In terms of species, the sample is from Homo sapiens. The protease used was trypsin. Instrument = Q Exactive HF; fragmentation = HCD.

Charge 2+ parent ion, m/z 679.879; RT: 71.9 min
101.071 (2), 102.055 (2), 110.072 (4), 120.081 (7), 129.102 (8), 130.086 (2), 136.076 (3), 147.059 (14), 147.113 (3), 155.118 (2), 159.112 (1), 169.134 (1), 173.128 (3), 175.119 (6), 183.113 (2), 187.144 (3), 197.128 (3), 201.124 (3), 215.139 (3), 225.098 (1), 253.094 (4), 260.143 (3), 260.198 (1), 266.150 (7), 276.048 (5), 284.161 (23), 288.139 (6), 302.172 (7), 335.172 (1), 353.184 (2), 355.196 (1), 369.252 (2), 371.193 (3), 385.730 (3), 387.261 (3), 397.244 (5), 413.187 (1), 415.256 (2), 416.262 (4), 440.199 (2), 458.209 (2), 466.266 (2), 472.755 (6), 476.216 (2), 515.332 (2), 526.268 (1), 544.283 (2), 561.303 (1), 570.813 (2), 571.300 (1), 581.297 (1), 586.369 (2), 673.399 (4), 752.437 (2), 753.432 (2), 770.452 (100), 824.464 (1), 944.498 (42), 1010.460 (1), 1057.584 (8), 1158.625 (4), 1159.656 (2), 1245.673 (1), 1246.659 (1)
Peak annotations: 175.12 = y1 +R, 416.26 = y3 +LQ, 515.33 = y4 +V, 586.37 = y5 +A, 673.40 = y6 +S, 770.45 = y7 +P, 385.73 = y7^2+, 944.50 = y8 +C[Propionamide], 472.76 = y8^2+, 1057.58 = y9 +L, 1158.63 = y10 +T, 1245.67 = y11 +S, 201.12 = b2 +LS, 302.17 = b3 +T, 415.26 = b4 +L, 752.44 = y7-18, 753.43 = y7-17, 570.81 = y10-18^2+, 183.11 = b2-18, 284.16 = b3-18, 397.24 = b4-18, 173.13 = a2, 387.26 = a4, 187.14 = internal TL-28, 197.13 = internal TL-18, 215.14 = internal TL, 260.14 = internal LC[Propionamide]-28, 288.14 = internal LC[Propionamide], 355.20 = internal PSAV, 476.22 = internal STLC[Propionamide], 101.07 = imm Q
Peptide: LSTLC[Propionamide]PSAVLQR, 90%
PTMs: propionamide on C5 | Chemical formula: C58H103N17O18S | Bonds covered: 10 of 11